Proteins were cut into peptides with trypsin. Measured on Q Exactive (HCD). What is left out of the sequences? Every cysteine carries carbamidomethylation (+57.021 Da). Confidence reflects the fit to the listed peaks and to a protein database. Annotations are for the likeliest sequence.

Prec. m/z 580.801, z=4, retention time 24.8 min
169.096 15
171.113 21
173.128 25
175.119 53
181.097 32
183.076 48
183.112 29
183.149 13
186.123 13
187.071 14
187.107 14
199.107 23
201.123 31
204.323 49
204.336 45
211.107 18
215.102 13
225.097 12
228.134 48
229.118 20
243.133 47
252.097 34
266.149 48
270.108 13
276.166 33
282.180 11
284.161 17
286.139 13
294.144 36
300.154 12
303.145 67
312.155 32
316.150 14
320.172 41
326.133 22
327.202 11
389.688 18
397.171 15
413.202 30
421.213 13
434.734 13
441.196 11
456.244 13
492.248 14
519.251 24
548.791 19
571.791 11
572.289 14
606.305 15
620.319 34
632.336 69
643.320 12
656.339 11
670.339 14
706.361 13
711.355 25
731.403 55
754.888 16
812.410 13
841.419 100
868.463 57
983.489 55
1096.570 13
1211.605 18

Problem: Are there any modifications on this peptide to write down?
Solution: Yes, record deamidation on N14.

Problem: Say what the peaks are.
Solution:
mz,ion
632.336,y5
868.463,y7
731.403,y6
983.489,y8
175.119,y1
228.134,b2
276.166,y2
413.202,int(PTVD)
519.251,y4
548.791,y9^2
1211.605,y10
211.107,b2-NH3
754.888,y13^2
606.305,y10^2
492.248,y8^2
316.150,int(TVD)
670.339,b6
456.244,b4
434.734,y7^2
706.361,y12^2
1096.570,y9
812.410,b8
286.139,int(VDA)
327.202,b3

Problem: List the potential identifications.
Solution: LNVEVDAAPTVDLN(deam)HVLNETR
Probability: 99%

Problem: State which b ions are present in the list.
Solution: b2, b3, b4, b6 and b8.